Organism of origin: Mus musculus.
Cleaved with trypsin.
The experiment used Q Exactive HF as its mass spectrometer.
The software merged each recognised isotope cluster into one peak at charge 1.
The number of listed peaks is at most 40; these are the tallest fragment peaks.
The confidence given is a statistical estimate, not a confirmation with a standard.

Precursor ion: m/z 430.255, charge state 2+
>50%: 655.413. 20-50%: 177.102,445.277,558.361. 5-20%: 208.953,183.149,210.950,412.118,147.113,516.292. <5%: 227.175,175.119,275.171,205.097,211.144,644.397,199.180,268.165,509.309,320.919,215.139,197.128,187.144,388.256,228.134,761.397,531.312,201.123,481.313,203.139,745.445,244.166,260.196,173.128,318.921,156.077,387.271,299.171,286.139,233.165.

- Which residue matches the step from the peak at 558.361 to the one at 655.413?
  The interval measures 97.052 and matches proline (P), residue mass 97.053.

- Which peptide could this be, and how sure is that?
  1. GFPLGLGAK	99%

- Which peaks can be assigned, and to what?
  y1 at 147.113, a2 at 177.102, internal PL-CO at 183.149, y2-NH3 at 201.123, b2 at 205.097, internal PL at 211.144, internal GLG at 228.134, internal PLG at 268.165, y3 at 275.171, internal GLGA at 299.171, y4 at 388.256, y5 at 445.277, internal PLGLGA at 509.309, y6 at 558.361, y7 at 655.413

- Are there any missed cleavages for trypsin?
  Zero.

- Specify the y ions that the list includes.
  y1, y3, y4, y5, y6 and y7.

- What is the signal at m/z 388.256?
  m/z 388.256 is y4: the last 4 residues (LGAK), charge 1+.

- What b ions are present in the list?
  b2.